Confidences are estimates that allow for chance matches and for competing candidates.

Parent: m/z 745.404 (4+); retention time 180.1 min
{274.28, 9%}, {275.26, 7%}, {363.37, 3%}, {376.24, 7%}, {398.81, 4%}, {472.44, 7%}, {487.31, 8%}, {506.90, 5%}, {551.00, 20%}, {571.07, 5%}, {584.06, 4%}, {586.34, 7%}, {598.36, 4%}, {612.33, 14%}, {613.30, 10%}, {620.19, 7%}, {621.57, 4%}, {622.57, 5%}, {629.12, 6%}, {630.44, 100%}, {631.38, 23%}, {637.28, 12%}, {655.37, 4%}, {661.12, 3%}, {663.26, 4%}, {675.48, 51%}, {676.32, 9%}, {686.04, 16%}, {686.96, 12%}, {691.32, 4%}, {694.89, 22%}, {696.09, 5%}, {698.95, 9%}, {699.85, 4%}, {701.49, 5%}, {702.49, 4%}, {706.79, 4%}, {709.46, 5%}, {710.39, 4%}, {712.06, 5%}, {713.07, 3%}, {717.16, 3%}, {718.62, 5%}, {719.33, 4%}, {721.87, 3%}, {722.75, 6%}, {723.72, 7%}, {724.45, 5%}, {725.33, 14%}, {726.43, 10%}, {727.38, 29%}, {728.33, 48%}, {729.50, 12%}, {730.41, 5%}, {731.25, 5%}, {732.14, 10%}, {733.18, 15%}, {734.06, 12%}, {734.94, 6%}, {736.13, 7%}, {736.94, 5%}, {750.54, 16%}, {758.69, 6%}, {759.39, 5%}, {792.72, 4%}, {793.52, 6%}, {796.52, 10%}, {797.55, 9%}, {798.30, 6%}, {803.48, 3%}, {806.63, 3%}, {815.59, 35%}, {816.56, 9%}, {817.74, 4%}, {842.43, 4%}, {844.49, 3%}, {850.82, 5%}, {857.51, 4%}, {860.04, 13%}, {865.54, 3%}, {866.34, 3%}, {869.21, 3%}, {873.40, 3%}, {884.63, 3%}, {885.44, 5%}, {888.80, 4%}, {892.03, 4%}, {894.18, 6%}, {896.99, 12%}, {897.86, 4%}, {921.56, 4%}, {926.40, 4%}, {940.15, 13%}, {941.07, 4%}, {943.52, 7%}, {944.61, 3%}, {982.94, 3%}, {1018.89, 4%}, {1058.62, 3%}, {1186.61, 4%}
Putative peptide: (tmt)-GLVLIAFS(fo)QYLQQC(cam)PFDEHVK(tmt)
Posterior probability: 0.90
Matched intensity: 32%
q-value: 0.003
Organism: Bos taurus
Stretches of unproven order: G1-I5, P15-V20
Annotated peaks: 376.24 is y1, 551.00 is y7²⁺, 612.33 is y3 or b4, 675.48 is b10²⁺, 694.89 is y9²⁺, 725.33 is b5, 728.33 is y15³⁺, 732.14 is b11²⁺, 796.52 is b6, 815.59 is y11²⁺, 860.04 is b13²⁺, 896.99 is y12²⁺, 940.15 is b14²⁺, 943.52 is b7, 944.61 is b7 iso1, 1058.62 is b8, 1186.61 is b9

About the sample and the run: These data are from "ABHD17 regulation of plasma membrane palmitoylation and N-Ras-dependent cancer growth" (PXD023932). The sample analysed here came from Homo sapiens. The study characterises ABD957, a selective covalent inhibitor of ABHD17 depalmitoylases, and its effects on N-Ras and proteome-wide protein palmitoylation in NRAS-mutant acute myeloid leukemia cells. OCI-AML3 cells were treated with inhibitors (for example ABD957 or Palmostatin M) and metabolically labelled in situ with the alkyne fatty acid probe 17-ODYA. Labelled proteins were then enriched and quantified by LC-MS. Experimental condition: strain: OCI-AML3; material: cells. Enzyme: trypsin. Frag. method: CID. The fragment scans are low resolution (about ±0.5 m/z).